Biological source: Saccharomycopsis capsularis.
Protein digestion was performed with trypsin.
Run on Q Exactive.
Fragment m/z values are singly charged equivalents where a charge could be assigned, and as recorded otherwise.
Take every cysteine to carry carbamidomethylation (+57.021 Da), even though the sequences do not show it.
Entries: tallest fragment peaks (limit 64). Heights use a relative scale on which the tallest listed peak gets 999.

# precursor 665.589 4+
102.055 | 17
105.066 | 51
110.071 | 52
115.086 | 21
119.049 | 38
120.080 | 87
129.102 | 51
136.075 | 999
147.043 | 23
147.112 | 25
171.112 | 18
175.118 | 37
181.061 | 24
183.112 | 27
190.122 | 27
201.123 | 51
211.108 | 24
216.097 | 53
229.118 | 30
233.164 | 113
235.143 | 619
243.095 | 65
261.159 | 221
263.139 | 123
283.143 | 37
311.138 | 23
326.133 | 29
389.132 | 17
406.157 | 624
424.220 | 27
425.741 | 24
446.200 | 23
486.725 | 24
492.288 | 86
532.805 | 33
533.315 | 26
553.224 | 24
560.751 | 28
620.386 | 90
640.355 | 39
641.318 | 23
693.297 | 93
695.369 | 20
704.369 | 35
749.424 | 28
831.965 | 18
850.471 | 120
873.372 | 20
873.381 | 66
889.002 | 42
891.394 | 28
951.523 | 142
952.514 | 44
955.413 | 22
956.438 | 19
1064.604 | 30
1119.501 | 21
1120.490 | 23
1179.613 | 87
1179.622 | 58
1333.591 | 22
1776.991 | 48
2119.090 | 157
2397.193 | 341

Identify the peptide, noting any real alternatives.
YVYDSRGNPTVEVDLTTEKGLFR
Confidence: confident

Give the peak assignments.
136.075  immonium Y
235.143  a2
2397.193  y21
261.159  int. LF
2119.090  y19
951.523  y8
263.139  b2
850.471  y7
233.164  int. LF-CO
620.386  y5
120.080  immonium F
492.288  y4
1179.622  y10
201.123  int. TV
175.118  y1
704.369  y12++
532.805  y9++
1064.604  y9
229.118  int. VE
749.424  y6
183.112  int. TV-H2O
425.741  y7++
211.108  int. VE-H2O
955.413  b8
695.369  y12-H2O++
171.112  int. GL
102.055  immonium E

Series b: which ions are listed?
b2 and b8.

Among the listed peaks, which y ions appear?
y1, y4, y5, y6, y7, y8, y9, y10, y12, y19 and y21.